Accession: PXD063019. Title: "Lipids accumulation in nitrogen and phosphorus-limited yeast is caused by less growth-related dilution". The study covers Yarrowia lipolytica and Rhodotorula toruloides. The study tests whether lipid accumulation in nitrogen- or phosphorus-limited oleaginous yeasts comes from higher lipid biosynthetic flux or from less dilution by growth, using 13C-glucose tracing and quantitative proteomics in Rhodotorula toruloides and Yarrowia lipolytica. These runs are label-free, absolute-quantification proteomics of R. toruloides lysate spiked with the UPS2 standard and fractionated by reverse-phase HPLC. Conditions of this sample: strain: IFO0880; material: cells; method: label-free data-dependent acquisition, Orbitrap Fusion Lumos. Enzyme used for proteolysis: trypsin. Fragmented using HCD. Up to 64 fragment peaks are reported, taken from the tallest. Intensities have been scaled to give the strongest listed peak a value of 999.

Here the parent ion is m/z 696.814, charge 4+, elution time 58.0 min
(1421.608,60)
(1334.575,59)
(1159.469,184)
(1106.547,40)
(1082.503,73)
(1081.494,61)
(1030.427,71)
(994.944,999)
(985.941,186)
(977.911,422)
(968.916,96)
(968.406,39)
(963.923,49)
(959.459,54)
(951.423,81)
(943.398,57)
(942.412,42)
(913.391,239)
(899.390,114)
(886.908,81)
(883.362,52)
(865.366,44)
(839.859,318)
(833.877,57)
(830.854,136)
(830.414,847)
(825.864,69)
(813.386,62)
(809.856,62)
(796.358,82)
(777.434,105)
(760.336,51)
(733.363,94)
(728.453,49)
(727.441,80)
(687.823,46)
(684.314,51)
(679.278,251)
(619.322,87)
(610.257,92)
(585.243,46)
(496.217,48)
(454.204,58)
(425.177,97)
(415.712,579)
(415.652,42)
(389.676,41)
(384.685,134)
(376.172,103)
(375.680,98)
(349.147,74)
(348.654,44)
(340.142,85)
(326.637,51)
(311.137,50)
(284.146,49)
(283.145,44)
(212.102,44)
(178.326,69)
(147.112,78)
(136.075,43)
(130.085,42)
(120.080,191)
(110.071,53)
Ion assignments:
m/z 147.11: y(1)
m/z 619.32: y(5)
m/z 733.36: y(6)
m/z 830.41: y(7)
m/z 415.71: y(7)^2
m/z 959.46: y(8)
m/z 1334.58: y(10)
m/z 1421.61: y(11)
m/z 886.91: y(14)^2
m/z 951.42: y(15)^2
m/z 994.94: y(16)^2
m/z 425.18: b(4)
m/z 496.22: b(5)
m/z 610.26: b(6)
m/z 349.15: b(7)^2
m/z 796.36: b(8)
m/z 839.86: b(15)^2
m/z 913.39: b(16)^2
m/z 977.91: b(17)^2
m/z 130.09: y(1)-NH3
m/z 813.39: y(7)-NH3
m/z 942.41: y(15)-H2O^2
m/z 985.94: y(16)-H2O^2
m/z 679.28: b(7)-H2O
m/z 340.14: b(7)-H2O^2
m/z 389.68: b(8)-H2O^2
m/z 830.85: b(15)-H2O^2
m/z 968.92: b(17)-H2O^2
m/z 212.10: int PN
m/z 454.20: int PNNQ
m/z 585.24: int PNNQM
m/z 684.31: int PNNQMV
m/z 110.07: imm H
m/z 120.08: imm F
Proposed sequence: ASHEANSVSELTHSC(nem)FEPNNQMVK
Assignment confidence: 99%
Modified residues: N-ethylmaleimide on C15; Chemical formula: C116H178N34O42S2; Theoretical neutral mass: 2783.2279 Da; Measured neutral mass: 2783.227 Da